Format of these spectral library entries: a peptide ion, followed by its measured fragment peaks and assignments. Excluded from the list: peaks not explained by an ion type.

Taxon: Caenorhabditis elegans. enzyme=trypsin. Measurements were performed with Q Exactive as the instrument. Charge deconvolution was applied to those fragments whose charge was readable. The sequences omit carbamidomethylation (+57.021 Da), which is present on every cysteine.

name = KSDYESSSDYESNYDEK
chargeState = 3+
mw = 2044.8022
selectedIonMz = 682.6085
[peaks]
147.076	2% int(SS-CO)
147.113	9% y1
157.061	7% int(SS-H2O)
175.072	3% int(SS)
202.084	6% int(SN)
203.067	7% int(SD)
216.135	2% b2
251.103	15% int(DY-CO)
258.145	15% y2-H2O
265.119	8% int(YE-CO)
276.155	23% y2
279.097	4% int(DY)
293.113	12% int(YE)
313.150	2% b3-H2O
331.161	6% b3
348.118	2% int(SDY-H2O)
366.129	5% int(SDY)
373.174	2% y3-H2O
391.183	17% y3
408.140	4% int(DYE)
494.226	7% b4
495.173	3% int(SDYE)
554.246	19% y4
623.267	19% b5
668.292	17% y5
692.290	11% b6-H2O
710.301	11% b6
755.321	95% y6
779.322	9% b7-H2O
797.332	12% b7
866.354	28% b8-H2O
884.364	77% b8
981.380	11% b9-H2O
982.369	3% b9-NH3
999.392	100% b9
1047.436	17% y8
1162.450	29% b10
Assignment confidence: 99%

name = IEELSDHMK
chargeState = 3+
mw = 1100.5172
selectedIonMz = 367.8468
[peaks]
147.113	100% y1
215.139	60% a2
243.134	5% b2
278.153	8% y2
309.140	9% y5^2+
340.125	8% int(SDH)
365.681	7% y6^2+
415.213	22% y3
485.715	5% y8-H2O^2+
530.238	5% y4
617.270	64% y5
730.355	23% y6
Assignment confidence: 99%

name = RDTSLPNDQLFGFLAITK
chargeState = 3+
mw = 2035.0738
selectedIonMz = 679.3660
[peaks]
147.113	13% y1
161.092	6% int(TS-CO)
171.076	5% int(TS-H2O)
187.144	5% int(IT-CO)
189.087	5% int(TS)
201.123	6% int(SL)
212.103	10% int(PN)
215.139	6% int(IT)
244.093	6% int(DQ)
248.160	13% y2
318.181	7% int(LFG)
327.129	28% int(PND)
361.245	7% y3
389.219	14% int(QLF)
432.282	10% y4
455.187	15% int(PNDQ)
460.214	6% b4
545.302	18% a5
573.299	100% b5
644.315	6% b11^2+
692.435	6% y6
749.455	40% y7
756.401	9% a7
784.393	17% b7
896.524	62% y8
899.418	33% b8
1009.613	9% y9
1027.477	38% b9
1140.563	23% b10
Assignment confidence: 99%